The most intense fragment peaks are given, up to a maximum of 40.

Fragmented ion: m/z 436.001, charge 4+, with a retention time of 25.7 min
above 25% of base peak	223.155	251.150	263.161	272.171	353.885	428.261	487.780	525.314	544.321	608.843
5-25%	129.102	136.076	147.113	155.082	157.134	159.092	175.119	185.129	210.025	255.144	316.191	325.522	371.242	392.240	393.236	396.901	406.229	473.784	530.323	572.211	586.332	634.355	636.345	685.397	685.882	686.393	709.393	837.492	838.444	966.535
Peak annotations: PG internal (155.082) | AI-CO internal (157.134) | y1 (175.119) | AI internal (185.129) | a2 (223.155) | b2 (251.150) | y2-NH3 (255.144) | y5^2 (263.161) | y2 (272.171) | b9^3 (325.522) | y3 (371.242) | b11^3 (406.229) | y4 (428.261) | b9^2 (487.780) | y5 (525.314) | b10^2 (544.321) | b11^2 (608.843) | y6-H2O (636.345) | b13^2 (685.882)
ID: HLKPGDRVAIEPGVPR
Confidence in the match: 0.99
Not ruled out: none close
Elemental formula: C77H129N25O21 | Bond coverage: 8 of 15 | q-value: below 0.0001 | Species: Mus musculus | Precursor neutral mass: 1739.975 Da | Residues whose order the peaks leave open: H1-L2, K3-A9

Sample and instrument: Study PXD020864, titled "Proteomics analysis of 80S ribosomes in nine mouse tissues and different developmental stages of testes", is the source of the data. The sample was taken from Mus musculus. Sample conditions: material: kidney; time: adult; extract: 80S ribosome (monosome) proteins. The digestion used trypsin. The instrument in this experiment was Orbitrap Fusion Lumos; ions were fragmented by HCD.